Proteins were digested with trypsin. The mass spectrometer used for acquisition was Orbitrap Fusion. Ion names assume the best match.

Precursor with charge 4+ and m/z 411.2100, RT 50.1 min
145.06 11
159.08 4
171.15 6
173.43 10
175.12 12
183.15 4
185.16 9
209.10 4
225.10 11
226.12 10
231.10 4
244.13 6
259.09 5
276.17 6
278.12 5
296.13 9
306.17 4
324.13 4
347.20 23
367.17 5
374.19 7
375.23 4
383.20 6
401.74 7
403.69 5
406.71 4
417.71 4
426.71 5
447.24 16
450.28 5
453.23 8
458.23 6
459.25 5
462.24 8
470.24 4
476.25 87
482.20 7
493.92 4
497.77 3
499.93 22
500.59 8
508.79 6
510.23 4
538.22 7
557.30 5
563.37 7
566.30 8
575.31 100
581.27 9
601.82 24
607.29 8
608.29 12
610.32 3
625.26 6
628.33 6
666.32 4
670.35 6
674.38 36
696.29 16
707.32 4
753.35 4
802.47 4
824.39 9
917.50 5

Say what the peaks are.
145.06 b2, 159.08 int(SA), 175.12 y1, 209.10 int(HA), 225.10 int(SH), 244.13 int(DK), 276.17 y2, 278.12 int(ASH-H2O), 296.13 int(ASH), 324.13 int(HAD), 347.20 y3, 367.17 int(ASHA), 401.74 y7++, 406.71 parent-H2O++++, 447.24 y12+++, 458.23 y4-H2O, 459.25 y8++, 476.25 y4, 499.93 y14+++, 508.79 y9++, 566.30 y10++, 575.31 y5, 601.82 y11++, 670.35 y12++, 674.38 y6, 802.47 y7, 917.50 y8

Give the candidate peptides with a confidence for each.
GSASHADVDKVVEATR, confident

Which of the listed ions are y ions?
y1, y2, y3, y4, y5, y6, y7, y8, y9, y10, y11, y12 and y14.